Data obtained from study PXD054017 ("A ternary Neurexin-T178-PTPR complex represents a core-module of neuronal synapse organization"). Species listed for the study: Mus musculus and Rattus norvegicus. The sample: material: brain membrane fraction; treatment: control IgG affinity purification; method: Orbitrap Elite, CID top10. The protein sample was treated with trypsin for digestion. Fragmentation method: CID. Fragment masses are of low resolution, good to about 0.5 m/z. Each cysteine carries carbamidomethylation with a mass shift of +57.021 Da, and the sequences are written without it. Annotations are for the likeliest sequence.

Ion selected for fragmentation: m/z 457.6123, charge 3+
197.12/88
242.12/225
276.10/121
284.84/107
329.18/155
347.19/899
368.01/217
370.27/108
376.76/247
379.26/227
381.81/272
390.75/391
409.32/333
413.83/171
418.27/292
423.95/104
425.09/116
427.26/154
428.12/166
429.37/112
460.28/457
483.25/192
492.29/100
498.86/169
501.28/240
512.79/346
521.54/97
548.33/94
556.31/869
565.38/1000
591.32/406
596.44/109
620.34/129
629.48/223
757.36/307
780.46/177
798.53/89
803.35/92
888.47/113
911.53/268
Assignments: 276.10 (y2); 347.19 (y3); 460.28 (y4); 591.32 (y5); 888.47 (y8); 501.28 (y9²⁺); 565.38 (y11²⁺); 629.48 (y12²⁺); 242.12 (b2); 370.27 (b4); 483.25 (b5); 596.44 (b6); 780.46 (b8); 390.75 (b8²⁺); 911.53 (b9); 512.79 (b10²⁺); 548.33 (b11²⁺); 379.26 (y7-H2O²⁺); 492.29 (y9-H2O²⁺); 556.31 (y11-H2O²⁺); 620.34 (y12-H2O²⁺); 381.81 (b8-H2O²⁺)
Call: LKGAILTT(-h2o)MLATR
Reliability: 0.45
Other contenders: LKGAILT(-h2o)TMLATR, 0.45
The site of the modification is ambiguous.
Measured neutral mass: 1369.815 Da